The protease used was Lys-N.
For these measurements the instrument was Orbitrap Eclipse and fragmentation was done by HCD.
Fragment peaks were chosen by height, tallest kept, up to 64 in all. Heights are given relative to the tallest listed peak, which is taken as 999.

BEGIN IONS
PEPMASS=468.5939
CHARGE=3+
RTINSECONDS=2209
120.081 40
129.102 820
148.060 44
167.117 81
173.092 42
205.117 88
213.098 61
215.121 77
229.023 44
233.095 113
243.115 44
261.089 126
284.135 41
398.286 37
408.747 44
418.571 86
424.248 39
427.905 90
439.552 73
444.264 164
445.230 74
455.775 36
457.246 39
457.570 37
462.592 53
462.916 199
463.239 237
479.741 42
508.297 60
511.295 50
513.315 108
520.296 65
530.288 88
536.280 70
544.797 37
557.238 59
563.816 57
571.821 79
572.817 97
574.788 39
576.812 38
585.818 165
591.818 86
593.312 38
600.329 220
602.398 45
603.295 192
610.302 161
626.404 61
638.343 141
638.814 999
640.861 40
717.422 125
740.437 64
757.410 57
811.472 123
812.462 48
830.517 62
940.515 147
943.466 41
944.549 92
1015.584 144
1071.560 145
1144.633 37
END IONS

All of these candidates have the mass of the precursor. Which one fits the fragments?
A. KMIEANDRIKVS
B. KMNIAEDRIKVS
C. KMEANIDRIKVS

Option C.

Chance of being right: 99%
Identified fragments:
y2	205.117
y5	602.398
y6	717.422
y7	830.517
y8	944.549
y9	1015.584
y9++	508.297
y10	1144.633
y10++	572.817
y11++	638.343
b8++	479.741
b9	1071.560
b9++	536.280
b10++	600.329
y10-H2O++	563.816
b2-NH3	243.115
b5-NH3	557.238
b10-NH3++	591.818
b11-H2O++	640.861
precursor-H2O+++	462.592
precursor-NH3+++	462.916
int RIK	398.286
int DRIK	513.315